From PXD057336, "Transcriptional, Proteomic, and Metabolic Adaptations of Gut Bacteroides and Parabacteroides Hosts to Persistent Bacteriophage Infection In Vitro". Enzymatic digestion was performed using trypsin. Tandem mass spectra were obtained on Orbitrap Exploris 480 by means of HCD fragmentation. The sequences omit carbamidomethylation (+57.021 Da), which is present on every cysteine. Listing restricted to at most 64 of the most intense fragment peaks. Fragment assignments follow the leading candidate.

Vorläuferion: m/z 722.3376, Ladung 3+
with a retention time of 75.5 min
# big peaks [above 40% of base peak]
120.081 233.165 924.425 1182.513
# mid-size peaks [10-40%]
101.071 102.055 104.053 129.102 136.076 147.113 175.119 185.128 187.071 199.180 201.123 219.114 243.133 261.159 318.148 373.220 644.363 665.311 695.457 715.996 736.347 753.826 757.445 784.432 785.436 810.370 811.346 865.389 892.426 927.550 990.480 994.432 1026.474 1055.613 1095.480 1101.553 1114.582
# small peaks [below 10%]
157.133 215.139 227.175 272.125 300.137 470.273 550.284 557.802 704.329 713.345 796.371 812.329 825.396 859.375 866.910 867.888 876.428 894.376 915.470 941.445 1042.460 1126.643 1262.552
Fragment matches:
mz,ion
924.425,b16++
187.071,y2-H2O+
102.055,imm E
753.826,b13++
810.370,b14++
199.180,a2+
104.053,imm M
227.175,b2+
1262.552,b11+
866.910,b15++
Peptide call: ILNDAVHSDHCPM(+15.99)LLDIEG
Probability correct: 0.90
Modified residues: oxidation on M13; Formula: C91H145N25O32S2; Share of listed intensity explained: 19%; Cleavages seen: 6 of 18; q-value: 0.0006; Residues the ladder does not order: N3-C11, P12-M13, I17-G19